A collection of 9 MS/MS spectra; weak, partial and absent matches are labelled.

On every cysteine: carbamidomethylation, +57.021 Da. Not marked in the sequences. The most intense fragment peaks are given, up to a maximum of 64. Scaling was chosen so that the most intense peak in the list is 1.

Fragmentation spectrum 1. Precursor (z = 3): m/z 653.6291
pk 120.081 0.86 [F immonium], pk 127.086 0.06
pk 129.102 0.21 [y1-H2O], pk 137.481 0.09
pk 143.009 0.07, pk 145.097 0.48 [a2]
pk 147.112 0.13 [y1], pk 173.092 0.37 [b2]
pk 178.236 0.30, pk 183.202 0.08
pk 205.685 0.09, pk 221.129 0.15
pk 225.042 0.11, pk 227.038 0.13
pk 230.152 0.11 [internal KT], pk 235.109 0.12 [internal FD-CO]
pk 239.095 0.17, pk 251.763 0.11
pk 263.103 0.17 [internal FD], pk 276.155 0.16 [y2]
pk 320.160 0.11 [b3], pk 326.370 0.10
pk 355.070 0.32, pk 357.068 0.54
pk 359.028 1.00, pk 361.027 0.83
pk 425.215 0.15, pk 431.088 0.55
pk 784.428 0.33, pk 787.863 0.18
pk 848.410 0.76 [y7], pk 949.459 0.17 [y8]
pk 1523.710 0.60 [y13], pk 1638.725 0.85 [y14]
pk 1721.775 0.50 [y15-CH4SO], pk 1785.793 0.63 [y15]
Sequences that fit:
* ATFDSDEDKTPM[Oxidation]NTLEK isolated at M+1 (confidence 0.85)
* ATFDSDEDKTP[Oxidation]MNTLEK isolated at M+1 (confidence 0.05)
The site of the modification is ambiguous.
Calculated mass: 1956.8623 Da
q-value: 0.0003
Order not shown by the fragments: A1-T2, S5-K9, P11-L15

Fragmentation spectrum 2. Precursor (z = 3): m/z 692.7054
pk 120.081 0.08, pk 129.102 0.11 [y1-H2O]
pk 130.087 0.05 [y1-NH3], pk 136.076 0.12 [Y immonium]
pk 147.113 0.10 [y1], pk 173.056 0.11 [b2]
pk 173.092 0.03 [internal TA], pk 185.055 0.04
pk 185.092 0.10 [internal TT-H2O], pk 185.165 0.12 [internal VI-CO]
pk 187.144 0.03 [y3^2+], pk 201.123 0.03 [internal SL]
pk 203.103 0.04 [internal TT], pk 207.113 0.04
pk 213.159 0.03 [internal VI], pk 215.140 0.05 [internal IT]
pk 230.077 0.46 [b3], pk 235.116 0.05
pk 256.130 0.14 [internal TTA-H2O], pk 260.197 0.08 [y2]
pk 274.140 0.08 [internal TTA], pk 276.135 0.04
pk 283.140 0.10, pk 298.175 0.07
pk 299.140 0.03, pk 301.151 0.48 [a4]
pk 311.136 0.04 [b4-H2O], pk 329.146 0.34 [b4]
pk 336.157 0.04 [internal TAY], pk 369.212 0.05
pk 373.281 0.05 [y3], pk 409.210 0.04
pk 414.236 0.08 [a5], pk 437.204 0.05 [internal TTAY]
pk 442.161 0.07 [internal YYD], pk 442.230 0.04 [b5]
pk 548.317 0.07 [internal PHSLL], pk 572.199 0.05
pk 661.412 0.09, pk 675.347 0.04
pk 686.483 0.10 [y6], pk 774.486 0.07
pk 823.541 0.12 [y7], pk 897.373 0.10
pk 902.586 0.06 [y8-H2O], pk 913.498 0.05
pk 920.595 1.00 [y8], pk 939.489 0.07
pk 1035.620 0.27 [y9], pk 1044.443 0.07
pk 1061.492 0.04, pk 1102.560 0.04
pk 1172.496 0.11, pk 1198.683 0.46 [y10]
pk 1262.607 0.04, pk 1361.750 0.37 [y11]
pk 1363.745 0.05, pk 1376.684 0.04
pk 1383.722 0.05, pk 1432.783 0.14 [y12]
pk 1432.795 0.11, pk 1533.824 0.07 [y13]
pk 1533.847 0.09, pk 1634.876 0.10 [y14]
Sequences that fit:
* N[Deamidated]GGVITTAYYDPHSLLLLK (confidence 0.95)
Calculated mass: 2075.0939 Da
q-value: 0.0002
Order not shown by the fragments: N1-G2, S14-L16

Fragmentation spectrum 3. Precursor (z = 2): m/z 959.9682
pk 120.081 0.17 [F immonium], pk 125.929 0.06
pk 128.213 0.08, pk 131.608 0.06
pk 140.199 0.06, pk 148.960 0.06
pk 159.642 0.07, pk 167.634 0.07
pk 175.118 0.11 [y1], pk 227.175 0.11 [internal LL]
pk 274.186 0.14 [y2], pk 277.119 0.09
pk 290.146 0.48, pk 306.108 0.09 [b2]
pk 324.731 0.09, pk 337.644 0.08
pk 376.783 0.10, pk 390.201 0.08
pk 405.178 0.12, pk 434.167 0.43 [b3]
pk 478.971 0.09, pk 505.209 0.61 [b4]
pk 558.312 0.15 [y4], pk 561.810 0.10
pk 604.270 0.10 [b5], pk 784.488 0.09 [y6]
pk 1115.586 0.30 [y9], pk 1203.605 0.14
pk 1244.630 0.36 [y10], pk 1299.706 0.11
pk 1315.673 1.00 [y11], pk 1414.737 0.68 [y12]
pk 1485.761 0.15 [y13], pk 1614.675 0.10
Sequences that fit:
* [Carbamyl]-DFQAVAESEDLLHFVR (confidence 0.80)
* other (confidence 0.20)

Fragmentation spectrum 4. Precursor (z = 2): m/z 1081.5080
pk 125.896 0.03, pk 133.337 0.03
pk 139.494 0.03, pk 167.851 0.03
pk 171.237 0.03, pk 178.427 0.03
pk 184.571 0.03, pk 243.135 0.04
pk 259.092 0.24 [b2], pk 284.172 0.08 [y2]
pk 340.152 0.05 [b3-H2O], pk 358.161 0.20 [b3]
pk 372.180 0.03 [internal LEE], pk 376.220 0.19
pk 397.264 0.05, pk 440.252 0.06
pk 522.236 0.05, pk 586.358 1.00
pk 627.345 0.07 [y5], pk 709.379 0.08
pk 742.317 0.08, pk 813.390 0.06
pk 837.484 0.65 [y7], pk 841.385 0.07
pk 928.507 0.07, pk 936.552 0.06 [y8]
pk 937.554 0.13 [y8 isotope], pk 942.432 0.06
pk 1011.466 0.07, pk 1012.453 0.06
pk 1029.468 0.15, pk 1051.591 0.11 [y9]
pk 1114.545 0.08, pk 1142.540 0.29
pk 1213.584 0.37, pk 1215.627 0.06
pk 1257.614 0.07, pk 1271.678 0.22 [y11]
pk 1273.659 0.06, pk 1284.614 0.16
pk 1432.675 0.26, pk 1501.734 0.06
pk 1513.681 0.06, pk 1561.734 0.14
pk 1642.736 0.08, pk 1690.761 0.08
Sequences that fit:
* EEVLEECGYDVPITELHK isolated at M+2 (confidence 0.90)
Calculated mass: 2159.0093 Da
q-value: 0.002
Order not shown by the fragments: L4-C7, G8-Y9, P12-I13, T14-L16, H17-K18

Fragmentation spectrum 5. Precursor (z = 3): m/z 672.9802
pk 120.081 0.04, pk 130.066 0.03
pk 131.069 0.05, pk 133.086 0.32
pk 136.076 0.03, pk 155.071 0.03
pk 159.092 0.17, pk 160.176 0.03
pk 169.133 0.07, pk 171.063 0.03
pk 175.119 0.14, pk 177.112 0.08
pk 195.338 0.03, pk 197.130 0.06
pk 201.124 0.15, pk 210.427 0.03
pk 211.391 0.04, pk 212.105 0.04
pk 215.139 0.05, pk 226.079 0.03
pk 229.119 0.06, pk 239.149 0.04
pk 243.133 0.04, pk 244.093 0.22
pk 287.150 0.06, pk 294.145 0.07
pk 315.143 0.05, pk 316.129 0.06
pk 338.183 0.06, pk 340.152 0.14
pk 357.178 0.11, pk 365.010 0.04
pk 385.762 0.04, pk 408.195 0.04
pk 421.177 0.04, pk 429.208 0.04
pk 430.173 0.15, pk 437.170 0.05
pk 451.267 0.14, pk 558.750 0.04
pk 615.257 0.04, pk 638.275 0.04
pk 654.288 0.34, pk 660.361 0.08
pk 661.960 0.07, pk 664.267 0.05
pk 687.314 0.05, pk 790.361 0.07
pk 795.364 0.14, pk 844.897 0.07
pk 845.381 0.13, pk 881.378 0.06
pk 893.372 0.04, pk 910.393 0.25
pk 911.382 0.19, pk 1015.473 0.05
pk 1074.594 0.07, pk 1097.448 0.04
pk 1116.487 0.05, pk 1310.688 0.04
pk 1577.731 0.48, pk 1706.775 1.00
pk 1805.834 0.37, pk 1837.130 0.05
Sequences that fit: none found

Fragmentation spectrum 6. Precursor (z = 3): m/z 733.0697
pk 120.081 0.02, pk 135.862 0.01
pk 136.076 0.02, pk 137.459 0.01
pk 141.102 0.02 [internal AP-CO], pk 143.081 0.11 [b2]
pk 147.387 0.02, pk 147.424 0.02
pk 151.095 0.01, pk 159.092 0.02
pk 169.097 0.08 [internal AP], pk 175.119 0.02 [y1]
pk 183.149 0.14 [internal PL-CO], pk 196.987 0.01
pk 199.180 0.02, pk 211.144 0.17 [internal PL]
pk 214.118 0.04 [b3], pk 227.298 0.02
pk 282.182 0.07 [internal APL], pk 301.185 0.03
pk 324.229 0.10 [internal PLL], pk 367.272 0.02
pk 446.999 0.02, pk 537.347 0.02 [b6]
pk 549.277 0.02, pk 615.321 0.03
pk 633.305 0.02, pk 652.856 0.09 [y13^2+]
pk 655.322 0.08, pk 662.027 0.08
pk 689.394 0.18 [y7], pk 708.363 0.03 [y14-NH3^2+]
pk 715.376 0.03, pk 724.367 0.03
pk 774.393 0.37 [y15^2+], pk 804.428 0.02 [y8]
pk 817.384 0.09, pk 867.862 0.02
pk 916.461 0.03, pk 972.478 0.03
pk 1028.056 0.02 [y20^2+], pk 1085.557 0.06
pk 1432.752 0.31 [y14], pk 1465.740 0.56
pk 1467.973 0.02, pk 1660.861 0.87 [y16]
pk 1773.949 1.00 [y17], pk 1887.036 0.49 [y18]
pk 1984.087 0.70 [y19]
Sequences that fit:
* AAAPLLLDQASSVRN[Deamidated]ATAGTLR (confidence 0.98)
Calculated mass: 2196.1862 Da
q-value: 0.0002
Order not shown by the fragments: A10-R14, A16-L21

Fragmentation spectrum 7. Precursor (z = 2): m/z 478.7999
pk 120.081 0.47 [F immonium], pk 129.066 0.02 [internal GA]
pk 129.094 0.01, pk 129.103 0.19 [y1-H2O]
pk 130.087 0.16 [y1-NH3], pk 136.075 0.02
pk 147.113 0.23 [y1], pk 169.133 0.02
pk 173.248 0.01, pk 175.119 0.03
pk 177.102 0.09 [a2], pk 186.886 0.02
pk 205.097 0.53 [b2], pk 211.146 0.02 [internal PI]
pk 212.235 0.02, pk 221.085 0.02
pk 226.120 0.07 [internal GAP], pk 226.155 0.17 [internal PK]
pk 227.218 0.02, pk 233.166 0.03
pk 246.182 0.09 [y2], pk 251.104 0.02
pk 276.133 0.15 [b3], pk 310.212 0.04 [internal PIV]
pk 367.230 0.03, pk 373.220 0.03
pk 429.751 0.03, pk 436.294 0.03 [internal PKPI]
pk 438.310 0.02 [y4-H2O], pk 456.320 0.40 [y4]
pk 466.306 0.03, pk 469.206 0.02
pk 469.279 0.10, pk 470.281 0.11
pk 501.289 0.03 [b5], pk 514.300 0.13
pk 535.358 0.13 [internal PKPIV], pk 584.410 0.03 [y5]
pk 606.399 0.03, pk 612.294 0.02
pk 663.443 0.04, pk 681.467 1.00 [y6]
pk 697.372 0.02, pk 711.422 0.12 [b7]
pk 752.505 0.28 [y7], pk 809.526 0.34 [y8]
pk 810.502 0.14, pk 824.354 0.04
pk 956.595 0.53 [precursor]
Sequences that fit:
* FGAPKPIVK (confidence 0.99)
Calculated mass: 955.5855 Da
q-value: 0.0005
Order not shown by the fragments: P6-I7

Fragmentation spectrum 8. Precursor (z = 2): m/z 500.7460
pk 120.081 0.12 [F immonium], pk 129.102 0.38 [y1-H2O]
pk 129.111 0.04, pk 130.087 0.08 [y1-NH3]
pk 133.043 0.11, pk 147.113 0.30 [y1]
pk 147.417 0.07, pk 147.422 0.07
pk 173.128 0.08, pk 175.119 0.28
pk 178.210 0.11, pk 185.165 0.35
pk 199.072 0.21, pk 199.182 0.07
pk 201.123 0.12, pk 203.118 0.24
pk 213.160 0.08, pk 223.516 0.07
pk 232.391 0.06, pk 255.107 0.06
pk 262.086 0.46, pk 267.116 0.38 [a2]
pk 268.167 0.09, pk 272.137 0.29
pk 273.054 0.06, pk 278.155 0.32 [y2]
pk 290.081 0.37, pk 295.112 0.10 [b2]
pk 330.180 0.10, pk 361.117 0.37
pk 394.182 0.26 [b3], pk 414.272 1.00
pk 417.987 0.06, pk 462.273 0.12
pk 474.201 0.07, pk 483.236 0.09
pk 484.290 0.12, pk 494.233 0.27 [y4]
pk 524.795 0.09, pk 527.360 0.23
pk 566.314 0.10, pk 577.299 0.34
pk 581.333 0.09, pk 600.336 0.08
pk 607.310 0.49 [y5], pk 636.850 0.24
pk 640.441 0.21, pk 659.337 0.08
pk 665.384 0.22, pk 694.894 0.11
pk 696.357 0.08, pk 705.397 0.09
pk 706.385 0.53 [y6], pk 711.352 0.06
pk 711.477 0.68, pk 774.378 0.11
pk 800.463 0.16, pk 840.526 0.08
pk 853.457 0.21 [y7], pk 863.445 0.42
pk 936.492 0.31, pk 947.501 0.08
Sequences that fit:
* M[Oxidation]FVLSEMK (confidence 0.99)
Calculated mass: 999.4769 Da
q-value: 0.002
Order not shown by the fragments: S5-E6

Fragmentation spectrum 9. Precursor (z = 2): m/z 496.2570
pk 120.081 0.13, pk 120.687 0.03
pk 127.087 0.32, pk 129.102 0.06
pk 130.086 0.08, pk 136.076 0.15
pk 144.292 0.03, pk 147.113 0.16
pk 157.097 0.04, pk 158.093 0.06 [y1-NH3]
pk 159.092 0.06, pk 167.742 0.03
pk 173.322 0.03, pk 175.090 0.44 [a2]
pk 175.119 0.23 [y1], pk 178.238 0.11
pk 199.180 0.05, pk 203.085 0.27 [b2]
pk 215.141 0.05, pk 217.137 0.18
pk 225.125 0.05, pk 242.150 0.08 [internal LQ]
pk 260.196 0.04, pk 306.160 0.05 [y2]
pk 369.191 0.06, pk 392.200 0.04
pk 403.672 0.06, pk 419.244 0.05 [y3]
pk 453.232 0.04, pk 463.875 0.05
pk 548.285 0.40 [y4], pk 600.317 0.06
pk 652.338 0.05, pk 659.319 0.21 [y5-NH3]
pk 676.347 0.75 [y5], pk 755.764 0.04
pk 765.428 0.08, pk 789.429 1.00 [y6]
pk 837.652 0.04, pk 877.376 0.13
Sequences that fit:
* AMLQELMR (confidence 0.99)
Calculated mass: 990.4991 Da
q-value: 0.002
Order not shown by the fragments: A1-M2

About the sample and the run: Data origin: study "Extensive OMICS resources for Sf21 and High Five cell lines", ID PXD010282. The study covers Spodoptera frugiperda and Trichoplusia ni. enzyme=trypsin. The software merged each recognised isotope cluster into one peak at charge 1.